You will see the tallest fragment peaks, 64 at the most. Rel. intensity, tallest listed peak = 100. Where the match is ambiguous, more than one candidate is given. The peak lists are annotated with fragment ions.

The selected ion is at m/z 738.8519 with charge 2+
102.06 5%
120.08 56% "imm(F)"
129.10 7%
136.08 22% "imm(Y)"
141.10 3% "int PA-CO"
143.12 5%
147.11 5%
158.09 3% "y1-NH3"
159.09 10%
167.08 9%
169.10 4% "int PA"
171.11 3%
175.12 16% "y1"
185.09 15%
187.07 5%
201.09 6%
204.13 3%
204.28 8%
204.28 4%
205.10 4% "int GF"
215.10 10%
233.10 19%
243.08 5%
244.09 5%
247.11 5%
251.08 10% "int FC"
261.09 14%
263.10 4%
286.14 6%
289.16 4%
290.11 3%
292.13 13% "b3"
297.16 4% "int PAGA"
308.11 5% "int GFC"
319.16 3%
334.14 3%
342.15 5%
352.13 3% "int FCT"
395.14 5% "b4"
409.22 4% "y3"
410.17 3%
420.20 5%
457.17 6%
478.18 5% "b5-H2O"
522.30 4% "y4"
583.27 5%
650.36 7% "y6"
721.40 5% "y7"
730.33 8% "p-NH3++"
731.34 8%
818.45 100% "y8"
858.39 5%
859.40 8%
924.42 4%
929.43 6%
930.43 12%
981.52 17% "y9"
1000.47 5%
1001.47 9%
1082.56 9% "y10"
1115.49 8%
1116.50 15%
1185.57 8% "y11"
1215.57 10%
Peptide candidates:
* SGFCTYPAGAIAYR: confident, 99%
Modified residues: none; Molecular formula: C67H97N17O19S; Share of listed intensity explained: 53%; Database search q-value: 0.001; Observed mass: 1475.689 Da; Order not shown by the fragments: S1-F3, G9-A10, A12-Y13

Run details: Protease for the digest: trypsin. The instrument used was Q Exactive.